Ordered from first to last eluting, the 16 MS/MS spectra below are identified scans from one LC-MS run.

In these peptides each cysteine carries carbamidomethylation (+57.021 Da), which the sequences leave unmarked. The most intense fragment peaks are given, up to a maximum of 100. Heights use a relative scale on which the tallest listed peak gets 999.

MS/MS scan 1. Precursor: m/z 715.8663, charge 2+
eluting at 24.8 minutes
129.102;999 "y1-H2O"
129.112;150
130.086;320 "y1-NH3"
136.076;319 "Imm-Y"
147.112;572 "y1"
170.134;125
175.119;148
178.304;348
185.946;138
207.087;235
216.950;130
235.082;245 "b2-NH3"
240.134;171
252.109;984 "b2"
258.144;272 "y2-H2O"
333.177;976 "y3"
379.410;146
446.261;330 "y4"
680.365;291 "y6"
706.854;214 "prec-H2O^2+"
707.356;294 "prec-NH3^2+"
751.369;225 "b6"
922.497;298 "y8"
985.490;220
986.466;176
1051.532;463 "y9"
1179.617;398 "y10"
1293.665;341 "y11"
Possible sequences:
#1 HNKEEIYAIGEK (near certain, 99%)
Intensity explained: 79%
Cleavages seen: 8 of 11
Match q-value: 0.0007

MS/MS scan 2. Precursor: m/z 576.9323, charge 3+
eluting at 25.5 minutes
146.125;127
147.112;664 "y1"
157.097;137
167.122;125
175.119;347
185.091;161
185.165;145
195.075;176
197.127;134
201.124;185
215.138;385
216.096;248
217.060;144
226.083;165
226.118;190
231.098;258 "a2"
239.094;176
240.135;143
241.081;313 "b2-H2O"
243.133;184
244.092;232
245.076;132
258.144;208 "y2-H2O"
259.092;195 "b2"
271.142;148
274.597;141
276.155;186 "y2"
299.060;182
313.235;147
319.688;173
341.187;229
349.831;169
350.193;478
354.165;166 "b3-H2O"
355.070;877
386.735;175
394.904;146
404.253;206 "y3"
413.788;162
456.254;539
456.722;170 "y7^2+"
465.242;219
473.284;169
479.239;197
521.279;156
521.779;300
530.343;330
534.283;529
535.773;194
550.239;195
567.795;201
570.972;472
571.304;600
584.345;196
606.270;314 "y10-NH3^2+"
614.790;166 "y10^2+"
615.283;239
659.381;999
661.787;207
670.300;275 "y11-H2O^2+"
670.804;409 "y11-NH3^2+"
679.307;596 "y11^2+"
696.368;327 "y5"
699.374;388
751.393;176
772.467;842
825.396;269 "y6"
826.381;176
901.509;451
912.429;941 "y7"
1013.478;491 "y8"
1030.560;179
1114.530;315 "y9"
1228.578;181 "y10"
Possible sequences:
#1 EELENTTSEYEKEK (near certain, 99%)
Intensity explained: 31%
Cleavages seen: 11 of 13
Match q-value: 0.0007

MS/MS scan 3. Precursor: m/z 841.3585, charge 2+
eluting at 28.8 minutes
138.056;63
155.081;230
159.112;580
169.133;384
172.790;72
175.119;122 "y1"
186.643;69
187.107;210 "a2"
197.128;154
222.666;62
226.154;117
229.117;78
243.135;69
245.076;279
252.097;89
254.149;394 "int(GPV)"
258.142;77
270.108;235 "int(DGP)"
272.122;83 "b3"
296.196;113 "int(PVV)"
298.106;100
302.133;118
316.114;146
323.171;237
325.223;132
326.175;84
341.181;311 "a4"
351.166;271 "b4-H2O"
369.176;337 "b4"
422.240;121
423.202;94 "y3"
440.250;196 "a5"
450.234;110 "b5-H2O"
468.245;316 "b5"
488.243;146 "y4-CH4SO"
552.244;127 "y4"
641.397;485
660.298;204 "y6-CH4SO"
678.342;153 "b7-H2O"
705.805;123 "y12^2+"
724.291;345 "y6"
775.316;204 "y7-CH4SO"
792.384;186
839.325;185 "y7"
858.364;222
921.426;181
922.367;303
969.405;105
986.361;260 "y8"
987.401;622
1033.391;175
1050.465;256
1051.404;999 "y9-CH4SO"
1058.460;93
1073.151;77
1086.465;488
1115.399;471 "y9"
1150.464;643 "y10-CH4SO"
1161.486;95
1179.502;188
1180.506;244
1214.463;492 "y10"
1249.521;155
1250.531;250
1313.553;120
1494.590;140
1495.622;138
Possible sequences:
#1 VDGPVVEM[Oxidation]DGDEM[Oxidation]TR (near certain, 99%)
Intensity explained: 48%
Cleavages seen: 10 of 14
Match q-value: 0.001

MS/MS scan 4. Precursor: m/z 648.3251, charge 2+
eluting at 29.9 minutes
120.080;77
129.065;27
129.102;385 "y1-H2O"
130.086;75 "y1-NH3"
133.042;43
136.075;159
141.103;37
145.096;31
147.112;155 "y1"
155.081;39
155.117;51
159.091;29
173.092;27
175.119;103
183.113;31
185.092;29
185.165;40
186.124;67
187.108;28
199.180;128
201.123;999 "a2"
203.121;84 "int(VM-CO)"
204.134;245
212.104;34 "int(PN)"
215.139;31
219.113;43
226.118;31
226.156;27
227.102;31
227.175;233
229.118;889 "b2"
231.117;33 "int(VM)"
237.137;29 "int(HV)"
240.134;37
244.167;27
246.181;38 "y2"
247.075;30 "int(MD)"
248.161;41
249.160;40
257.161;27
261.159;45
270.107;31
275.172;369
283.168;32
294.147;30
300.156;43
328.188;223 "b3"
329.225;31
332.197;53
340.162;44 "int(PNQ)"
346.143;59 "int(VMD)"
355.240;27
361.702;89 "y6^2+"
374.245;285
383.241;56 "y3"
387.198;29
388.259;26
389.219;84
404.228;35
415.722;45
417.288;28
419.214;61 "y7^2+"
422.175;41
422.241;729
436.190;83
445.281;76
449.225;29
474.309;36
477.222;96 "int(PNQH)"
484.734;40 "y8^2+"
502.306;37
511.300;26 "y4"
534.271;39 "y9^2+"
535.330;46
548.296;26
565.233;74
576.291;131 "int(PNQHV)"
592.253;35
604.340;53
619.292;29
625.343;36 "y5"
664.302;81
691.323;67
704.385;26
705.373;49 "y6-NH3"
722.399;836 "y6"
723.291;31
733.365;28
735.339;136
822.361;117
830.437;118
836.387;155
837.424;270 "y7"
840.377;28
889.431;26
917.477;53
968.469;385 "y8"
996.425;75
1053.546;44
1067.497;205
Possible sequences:
#1 DLVMDPNQHVK (near certain, 99%)
Intensity explained: 49%
Cleavages seen: 9 of 10
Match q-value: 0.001

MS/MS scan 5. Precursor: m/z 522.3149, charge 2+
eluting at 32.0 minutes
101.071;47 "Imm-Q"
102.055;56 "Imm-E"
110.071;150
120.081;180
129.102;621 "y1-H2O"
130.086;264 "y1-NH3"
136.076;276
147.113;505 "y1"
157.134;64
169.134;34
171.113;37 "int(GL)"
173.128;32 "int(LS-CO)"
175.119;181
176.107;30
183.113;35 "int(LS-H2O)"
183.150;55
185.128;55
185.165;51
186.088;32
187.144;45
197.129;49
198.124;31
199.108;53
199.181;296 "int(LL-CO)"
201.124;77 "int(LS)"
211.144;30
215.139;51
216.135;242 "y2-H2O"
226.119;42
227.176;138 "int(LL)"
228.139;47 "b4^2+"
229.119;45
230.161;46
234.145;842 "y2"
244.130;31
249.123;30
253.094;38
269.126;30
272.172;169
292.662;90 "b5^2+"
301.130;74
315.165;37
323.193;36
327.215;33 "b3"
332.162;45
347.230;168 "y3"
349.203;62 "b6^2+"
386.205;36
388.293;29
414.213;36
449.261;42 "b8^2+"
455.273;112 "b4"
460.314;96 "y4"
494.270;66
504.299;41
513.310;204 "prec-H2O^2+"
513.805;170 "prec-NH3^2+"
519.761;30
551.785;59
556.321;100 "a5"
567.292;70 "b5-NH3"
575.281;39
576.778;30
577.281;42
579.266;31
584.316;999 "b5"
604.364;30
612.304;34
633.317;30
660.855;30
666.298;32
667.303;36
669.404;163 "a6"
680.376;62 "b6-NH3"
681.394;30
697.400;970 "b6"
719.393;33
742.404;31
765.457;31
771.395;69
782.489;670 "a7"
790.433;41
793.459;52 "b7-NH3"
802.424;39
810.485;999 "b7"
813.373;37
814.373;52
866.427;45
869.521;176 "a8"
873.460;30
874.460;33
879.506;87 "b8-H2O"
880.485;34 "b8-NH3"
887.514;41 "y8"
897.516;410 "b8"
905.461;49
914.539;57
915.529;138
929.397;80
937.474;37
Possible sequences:
#1 RGLQELLSK (near certain, 99%)
Intensity explained: 72%
Cleavages seen: 7 of 8
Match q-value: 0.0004

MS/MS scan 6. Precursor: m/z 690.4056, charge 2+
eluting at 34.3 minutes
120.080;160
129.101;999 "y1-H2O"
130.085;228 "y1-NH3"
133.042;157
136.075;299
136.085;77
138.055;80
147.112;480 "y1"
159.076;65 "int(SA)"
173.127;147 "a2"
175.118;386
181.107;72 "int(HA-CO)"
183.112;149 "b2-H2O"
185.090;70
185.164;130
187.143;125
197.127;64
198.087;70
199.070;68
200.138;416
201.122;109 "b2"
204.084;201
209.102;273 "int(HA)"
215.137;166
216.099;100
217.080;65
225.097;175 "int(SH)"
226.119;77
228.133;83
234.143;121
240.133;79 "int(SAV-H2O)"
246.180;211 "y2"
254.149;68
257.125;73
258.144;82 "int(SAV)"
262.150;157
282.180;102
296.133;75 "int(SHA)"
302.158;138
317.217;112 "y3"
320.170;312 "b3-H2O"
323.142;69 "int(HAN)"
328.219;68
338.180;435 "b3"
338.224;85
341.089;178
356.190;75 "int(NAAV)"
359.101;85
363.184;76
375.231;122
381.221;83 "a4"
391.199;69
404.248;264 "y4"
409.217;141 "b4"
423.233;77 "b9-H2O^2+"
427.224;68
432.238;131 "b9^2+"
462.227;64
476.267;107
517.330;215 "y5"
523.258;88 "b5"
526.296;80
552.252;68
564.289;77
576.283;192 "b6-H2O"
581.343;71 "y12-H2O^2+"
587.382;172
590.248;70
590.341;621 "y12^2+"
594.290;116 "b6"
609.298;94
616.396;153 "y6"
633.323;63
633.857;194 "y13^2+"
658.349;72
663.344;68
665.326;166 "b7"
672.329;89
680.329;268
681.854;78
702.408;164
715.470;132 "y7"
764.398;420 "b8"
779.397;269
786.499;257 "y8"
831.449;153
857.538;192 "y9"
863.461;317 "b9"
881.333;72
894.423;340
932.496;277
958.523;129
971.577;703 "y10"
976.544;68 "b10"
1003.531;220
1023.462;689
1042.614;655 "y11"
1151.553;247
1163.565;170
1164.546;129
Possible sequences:
#1 LSHANAAVVLSAVK (near certain, 99%)
Intensity explained: 53%
Cleavages seen: 13 of 13
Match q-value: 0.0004
Likely co-fragmented peptide: NLKEDVAFAESR [z=2] - y1 175.12, b2 228.13, y2 262.15, y4 462.23, y5 609.30, y6 680.33, y7 779.40, y8 894.42, y9 1023.46, y10 1151.55

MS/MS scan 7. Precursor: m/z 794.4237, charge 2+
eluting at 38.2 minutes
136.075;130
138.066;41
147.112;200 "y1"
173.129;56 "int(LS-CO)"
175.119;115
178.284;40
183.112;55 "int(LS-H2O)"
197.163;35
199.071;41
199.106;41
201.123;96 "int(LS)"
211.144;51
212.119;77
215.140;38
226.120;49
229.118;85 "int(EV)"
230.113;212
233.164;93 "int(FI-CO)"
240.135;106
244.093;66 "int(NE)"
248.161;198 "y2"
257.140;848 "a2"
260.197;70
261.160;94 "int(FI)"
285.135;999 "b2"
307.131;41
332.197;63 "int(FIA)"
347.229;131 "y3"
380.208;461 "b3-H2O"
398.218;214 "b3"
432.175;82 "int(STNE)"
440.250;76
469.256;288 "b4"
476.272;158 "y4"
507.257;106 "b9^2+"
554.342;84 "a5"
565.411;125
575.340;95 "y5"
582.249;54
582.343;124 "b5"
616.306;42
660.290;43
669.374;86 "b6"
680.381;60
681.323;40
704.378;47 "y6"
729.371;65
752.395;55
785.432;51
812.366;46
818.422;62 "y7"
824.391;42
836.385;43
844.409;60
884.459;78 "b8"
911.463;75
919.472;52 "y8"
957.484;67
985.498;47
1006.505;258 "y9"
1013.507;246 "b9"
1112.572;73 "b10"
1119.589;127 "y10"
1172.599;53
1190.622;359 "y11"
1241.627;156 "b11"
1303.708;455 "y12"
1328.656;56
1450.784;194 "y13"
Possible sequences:
#1 HFIALSTNEVEVTK (near certain, 99%)
Intensity explained: 76%
Cleavages seen: 13 of 13
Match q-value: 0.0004

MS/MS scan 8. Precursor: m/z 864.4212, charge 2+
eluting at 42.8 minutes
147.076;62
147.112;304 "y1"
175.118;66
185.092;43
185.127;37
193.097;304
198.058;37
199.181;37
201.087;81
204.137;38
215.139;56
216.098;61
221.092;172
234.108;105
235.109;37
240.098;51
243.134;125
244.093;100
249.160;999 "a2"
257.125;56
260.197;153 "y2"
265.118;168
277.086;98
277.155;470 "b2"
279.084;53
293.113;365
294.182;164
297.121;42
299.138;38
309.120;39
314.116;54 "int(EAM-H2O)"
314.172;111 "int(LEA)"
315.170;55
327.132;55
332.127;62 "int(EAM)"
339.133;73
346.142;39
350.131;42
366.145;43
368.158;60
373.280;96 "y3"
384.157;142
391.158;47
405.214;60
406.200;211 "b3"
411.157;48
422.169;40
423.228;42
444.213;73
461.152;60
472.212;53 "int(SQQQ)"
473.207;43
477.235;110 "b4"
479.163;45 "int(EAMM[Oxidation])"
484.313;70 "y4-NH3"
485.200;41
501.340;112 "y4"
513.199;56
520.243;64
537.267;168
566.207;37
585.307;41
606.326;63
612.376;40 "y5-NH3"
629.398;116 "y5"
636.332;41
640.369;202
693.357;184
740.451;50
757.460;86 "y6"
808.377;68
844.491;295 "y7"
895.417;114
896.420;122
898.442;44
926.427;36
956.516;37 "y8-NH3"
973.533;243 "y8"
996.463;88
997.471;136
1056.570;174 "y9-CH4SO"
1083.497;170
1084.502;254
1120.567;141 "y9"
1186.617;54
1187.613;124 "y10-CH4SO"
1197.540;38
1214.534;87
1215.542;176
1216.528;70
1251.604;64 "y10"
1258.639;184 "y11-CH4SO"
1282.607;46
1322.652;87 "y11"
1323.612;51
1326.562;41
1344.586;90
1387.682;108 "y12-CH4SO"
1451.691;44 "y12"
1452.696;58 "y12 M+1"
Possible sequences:
#1 YLEAMM[Oxidation]ESQQQLIK (near certain, 98%)
Intensity explained: 44%
Cleavages seen: 12 of 13
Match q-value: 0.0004

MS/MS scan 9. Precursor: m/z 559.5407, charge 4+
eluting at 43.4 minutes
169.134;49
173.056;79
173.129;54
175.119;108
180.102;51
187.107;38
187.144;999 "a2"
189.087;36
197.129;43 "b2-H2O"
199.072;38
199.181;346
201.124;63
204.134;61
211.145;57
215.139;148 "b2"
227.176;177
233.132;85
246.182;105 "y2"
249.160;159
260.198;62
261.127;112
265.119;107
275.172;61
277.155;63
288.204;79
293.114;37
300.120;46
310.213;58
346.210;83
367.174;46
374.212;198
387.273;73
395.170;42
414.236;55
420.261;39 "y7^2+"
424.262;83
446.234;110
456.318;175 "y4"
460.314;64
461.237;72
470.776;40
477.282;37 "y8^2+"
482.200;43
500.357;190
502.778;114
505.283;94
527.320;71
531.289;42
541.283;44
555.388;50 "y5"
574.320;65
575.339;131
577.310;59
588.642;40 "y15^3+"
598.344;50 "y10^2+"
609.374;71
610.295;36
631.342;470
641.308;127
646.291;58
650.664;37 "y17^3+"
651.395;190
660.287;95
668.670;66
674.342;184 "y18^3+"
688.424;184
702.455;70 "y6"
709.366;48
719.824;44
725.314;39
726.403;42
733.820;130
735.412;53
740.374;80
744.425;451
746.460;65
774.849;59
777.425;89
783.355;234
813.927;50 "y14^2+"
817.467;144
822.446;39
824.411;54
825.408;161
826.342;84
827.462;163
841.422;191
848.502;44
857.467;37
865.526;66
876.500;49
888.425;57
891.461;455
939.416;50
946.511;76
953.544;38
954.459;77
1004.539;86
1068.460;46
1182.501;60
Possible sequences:
#1 TIAADHSTQDLENHFVPLVK (near certain, 99%)
Intensity explained: 20%
Cleavages seen: 11 of 19
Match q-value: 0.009
Likely co-fragmented peptide: GDEELDSLIK [z=2] - b2 173.06, y2 260.20, y4 460.31, y5 575.34, y6 688.42, y7 817.47, y8 946.51

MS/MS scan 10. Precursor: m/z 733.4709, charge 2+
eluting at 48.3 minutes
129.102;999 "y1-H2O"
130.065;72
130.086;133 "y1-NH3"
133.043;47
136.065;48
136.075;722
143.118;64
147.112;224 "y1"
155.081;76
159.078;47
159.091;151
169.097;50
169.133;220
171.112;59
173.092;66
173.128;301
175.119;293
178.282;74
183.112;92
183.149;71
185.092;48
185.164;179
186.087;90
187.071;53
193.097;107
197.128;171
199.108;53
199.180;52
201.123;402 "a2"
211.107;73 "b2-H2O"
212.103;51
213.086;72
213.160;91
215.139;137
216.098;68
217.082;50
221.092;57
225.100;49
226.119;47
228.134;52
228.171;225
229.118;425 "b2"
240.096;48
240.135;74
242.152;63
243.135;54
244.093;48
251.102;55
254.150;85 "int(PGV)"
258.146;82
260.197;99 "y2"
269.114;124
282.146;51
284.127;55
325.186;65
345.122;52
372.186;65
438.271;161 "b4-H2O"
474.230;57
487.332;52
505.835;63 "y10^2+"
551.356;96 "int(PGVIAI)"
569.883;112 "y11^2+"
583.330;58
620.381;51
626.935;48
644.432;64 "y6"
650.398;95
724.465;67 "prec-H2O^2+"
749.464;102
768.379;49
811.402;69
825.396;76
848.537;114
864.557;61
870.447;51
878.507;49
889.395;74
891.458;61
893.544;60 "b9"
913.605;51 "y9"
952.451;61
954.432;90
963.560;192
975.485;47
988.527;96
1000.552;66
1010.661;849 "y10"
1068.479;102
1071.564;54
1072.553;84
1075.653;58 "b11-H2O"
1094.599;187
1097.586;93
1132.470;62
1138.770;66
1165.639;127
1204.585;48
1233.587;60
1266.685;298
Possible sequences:
#1 EVVKPGVIAISLIK (near certain, 99%)
Intensity explained: 34%
Cleavages seen: 8 of 13
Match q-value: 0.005
Likely co-fragmented peptide: TVTAMDVVYALKR [z=2] - y1 175.12, y4 487.33, y5 650.40, y6 749.46, y7 848.54, y8 963.56, y9 1094.60, y10 1165.64, y11 1266.69

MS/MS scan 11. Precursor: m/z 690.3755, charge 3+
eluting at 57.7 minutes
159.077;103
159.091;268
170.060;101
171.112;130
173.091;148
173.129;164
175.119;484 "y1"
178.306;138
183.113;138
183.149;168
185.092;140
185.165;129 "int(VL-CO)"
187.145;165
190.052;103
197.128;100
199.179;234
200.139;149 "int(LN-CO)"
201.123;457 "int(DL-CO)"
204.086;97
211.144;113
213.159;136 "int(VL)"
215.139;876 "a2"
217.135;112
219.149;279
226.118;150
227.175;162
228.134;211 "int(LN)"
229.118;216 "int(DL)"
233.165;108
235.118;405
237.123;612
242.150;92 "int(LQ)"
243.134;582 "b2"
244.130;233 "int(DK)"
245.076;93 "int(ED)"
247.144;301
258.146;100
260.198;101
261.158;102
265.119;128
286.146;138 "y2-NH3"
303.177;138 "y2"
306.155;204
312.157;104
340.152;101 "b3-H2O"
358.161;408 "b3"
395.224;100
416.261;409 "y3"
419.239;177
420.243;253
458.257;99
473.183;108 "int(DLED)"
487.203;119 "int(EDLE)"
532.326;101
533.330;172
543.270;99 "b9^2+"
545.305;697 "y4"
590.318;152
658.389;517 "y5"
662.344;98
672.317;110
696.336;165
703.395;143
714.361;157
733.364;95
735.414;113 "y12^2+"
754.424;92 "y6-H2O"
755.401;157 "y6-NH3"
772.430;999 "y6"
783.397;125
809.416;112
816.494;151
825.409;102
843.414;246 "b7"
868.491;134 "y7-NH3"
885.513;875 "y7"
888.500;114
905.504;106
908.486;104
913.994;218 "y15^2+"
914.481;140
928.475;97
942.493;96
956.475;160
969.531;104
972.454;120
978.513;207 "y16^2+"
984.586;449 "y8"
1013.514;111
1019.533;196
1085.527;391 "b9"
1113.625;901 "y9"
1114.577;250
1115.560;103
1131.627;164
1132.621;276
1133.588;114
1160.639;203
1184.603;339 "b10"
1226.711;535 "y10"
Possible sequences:
#1 IEDLEDKIEVLNLELQR (near certain, 99%)
Intensity explained: 55%
Cleavages seen: 14 of 16
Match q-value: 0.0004

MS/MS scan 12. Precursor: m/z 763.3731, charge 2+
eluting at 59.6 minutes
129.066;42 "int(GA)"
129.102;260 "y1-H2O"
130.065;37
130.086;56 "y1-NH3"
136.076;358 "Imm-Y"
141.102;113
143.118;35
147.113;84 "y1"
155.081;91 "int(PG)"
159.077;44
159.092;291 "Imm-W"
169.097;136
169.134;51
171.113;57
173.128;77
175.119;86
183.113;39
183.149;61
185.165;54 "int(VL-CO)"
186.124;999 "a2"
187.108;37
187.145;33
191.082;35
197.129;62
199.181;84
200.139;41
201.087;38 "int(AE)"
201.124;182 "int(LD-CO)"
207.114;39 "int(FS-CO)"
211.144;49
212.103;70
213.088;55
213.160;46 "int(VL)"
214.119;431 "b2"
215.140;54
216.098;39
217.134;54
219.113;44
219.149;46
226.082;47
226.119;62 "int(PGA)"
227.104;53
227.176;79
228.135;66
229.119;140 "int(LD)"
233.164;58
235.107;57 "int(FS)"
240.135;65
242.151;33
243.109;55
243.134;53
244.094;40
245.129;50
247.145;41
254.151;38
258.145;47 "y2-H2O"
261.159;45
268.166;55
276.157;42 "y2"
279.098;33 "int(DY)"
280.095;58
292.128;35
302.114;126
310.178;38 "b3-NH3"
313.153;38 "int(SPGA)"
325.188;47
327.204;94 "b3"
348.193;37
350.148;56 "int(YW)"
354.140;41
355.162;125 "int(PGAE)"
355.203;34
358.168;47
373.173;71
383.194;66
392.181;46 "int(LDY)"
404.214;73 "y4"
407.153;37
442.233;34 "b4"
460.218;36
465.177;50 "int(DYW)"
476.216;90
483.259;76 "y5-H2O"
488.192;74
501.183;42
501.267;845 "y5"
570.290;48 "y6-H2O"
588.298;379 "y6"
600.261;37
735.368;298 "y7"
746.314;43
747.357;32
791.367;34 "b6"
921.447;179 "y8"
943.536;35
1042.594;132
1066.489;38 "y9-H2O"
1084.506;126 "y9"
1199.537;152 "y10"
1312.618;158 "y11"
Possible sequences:
#1 NVLDYWFSPGAEK (near certain, 99%)
Intensity explained: 65%
Cleavages seen: 10 of 12
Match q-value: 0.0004

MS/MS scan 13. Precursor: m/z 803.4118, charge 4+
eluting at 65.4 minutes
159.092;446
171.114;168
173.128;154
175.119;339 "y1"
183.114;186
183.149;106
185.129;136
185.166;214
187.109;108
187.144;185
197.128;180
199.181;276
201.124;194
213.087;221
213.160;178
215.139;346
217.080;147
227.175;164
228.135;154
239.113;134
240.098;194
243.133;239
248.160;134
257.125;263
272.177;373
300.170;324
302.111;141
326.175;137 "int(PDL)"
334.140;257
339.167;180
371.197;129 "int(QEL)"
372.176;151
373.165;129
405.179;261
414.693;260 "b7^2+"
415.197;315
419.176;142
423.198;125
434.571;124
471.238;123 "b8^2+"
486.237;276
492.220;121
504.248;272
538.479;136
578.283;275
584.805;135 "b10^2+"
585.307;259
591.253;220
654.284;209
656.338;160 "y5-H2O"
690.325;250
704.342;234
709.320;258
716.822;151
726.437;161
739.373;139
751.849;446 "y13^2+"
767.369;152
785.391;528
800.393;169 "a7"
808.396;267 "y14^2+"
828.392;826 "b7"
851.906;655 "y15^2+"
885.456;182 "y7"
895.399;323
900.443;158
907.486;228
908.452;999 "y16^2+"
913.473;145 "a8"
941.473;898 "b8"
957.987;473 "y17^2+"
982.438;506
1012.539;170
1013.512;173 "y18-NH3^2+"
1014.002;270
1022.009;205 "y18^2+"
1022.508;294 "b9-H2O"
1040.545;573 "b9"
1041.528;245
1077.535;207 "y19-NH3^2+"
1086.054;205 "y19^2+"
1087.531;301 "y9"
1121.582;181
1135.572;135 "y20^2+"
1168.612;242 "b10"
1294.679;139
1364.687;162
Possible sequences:
#1 RPTDTQELVQQVLSLATQDSDNPDLRDR (very likely, 90%)
Intensity explained: 40%
Cleavages seen: 12 of 27
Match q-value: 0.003

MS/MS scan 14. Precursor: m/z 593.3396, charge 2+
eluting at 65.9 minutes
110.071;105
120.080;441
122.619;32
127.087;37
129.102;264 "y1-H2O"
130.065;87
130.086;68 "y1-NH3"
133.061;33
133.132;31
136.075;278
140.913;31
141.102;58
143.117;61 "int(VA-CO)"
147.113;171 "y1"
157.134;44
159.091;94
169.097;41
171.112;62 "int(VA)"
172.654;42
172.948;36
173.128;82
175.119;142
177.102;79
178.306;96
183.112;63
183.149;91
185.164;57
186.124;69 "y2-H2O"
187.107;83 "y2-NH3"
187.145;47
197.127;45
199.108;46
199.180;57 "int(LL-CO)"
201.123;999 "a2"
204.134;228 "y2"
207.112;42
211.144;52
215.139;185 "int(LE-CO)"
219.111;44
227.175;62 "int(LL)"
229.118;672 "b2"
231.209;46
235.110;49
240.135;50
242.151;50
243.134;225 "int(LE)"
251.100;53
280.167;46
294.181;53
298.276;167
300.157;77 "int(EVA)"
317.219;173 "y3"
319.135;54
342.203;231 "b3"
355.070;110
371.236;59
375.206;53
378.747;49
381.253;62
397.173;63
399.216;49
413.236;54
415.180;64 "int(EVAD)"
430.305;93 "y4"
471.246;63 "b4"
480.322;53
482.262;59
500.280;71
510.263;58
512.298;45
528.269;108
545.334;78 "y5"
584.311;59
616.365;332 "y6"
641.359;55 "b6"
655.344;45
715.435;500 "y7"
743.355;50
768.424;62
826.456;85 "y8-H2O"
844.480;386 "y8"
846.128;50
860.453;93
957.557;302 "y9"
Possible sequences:
#1 DLLEVADILGK (near certain, 99%)
Intensity explained: 58%
Cleavages seen: 9 of 10
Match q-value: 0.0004

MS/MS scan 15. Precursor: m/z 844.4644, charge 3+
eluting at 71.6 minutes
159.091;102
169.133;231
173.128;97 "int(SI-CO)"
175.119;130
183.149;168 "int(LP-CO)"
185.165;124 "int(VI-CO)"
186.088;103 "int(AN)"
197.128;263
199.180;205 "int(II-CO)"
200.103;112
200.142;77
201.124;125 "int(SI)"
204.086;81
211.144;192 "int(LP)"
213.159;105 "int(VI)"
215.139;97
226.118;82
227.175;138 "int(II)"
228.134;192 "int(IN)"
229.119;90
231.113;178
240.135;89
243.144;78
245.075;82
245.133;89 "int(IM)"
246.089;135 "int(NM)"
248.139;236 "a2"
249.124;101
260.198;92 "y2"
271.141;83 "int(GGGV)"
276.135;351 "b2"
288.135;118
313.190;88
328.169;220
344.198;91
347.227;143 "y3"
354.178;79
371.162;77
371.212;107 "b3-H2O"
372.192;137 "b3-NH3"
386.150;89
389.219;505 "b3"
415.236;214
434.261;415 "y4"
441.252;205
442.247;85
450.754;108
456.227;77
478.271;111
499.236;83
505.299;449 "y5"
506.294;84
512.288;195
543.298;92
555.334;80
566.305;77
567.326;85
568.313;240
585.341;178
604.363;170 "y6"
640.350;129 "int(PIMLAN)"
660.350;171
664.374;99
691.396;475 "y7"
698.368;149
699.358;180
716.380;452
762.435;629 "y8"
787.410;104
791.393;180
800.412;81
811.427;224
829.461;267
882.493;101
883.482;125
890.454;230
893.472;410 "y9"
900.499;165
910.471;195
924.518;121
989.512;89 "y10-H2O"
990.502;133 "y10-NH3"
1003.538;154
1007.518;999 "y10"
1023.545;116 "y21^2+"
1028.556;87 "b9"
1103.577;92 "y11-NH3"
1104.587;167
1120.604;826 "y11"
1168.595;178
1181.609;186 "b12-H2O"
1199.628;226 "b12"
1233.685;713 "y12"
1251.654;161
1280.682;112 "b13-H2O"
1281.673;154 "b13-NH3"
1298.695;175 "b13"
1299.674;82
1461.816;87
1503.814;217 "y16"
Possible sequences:
#1 QFLPIMLANGGGVIINMASVASSIK (near certain, 98%)
Intensity explained: 55%
Cleavages seen: 16 of 24
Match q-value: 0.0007

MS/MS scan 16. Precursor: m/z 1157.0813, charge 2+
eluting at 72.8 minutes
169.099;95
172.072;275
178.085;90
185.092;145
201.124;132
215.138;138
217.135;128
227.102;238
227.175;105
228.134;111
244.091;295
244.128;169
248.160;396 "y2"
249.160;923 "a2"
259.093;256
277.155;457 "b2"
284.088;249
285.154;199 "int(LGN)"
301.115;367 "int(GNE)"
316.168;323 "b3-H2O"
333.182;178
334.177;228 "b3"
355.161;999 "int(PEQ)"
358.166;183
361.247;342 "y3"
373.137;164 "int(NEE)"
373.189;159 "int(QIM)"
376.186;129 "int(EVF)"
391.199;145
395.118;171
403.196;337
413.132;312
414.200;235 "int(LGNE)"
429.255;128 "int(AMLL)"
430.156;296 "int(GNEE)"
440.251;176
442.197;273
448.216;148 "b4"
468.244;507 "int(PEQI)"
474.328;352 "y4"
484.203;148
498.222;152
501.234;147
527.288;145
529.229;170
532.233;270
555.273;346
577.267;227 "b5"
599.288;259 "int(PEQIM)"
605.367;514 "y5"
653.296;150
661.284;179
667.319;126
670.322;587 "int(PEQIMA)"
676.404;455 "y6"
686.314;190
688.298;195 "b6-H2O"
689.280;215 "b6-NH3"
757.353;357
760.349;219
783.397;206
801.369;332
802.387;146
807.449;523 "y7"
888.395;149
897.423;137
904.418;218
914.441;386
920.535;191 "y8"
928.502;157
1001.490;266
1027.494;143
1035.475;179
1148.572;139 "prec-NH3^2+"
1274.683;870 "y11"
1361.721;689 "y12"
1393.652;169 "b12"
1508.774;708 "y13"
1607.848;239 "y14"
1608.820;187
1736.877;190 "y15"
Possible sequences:
#1 YLGNEEVFSPEQIMAMLLTK (near certain, 99%)
Intensity explained: 57%
Cleavages seen: 15 of 19
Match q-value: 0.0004

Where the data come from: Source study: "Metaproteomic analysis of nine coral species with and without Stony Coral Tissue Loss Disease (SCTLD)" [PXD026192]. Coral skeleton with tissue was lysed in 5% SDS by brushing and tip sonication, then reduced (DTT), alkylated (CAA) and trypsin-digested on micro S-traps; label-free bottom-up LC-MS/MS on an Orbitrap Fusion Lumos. The sample: organism: Dichocoenia stokesii; material: coral nubbin (tissue with skeleton). Cleavage enzyme: trypsin. The measurements were made on Orbitrap Fusion Lumos.